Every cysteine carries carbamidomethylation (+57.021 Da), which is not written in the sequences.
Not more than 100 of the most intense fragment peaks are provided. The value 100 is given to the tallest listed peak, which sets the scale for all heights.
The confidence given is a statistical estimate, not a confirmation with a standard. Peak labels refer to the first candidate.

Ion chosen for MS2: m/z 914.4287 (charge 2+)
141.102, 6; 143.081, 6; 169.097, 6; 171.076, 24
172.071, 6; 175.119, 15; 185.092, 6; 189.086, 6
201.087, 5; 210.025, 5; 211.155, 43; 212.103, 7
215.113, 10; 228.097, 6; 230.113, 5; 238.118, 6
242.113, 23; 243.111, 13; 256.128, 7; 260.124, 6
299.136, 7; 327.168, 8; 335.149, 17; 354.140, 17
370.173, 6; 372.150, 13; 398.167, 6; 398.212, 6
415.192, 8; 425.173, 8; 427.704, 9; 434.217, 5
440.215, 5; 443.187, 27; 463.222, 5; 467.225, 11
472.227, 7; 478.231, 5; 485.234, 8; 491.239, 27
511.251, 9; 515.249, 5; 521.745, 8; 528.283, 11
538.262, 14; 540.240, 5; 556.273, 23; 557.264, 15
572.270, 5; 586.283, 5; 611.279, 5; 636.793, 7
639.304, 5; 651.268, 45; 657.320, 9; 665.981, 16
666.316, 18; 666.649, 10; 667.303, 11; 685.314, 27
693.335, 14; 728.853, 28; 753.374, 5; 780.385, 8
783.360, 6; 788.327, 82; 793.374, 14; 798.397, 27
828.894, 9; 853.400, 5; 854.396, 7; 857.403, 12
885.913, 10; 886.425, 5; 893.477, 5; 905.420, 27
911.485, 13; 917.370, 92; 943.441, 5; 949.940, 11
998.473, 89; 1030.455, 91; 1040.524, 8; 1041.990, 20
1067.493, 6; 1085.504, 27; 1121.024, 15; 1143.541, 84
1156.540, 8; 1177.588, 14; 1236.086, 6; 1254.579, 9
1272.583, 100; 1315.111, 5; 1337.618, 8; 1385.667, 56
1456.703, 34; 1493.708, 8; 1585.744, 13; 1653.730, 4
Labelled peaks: y1 +R (175.119); y2 +C (335.149); y3 +V (434.217); y4 +G (491.239); y5 +C (651.268); y6 +H (788.327); y7 +E (917.370); y8 +L (1030.455); y9 +L (1143.541); y9^2 (572.270); y10 +E (1272.583); y10^2 (636.793); y11 +L (1385.667); y11^2 (693.335); y12 +A (1456.703); y12^2 (728.853); y13 +E (1585.744); y13^2 (793.374); y14^2 +A (828.894); y15^2 +G (857.403); y16^2 +G (885.913); b3 +GGG (172.071); b4 +A (243.111); b5 +E (372.150); b6 +A (443.187); b7 +L (556.273); b8 +E (685.314); b9 +L (798.397); b10 +L (911.485); b11 +E (1040.524); b12 +H (1177.588); b13 +C (1337.618); b15 +GV (1493.708); b16 +C (1653.730); y10-H2O (1254.579); b5-H2O (354.140); b6-H2O (425.173); b7-H2O (538.262); b8-H2O (667.303); b9-H2O (780.385); b10-H2O (893.477); a4 (215.113); a6 (415.192); a8 (657.320); parent-H2O^2 (905.420); AE internal (201.087)
Top candidate: GGGAEALELLEHCGVCR
Confidence in the match: almost certain
Other candidates: n/a
Modifications: only the fixed ones
Mass error: +1.4 ppm
Intensity explained: 65%
Taxon: Homo sapiens
Neutral mass: 1826.843 Da
Termini: one end was not made by the enzyme
Order not fixed by the main ion series: none

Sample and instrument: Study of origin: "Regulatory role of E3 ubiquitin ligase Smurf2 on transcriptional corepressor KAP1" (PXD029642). organism=Homo sapiens. Sample details: strain: HEK293T; material: cells; genotype: FLAG-KAP1 overexpression. Digestion of the proteins employed trypsin. How were the spectra acquired? On Q Exactive, using HCD.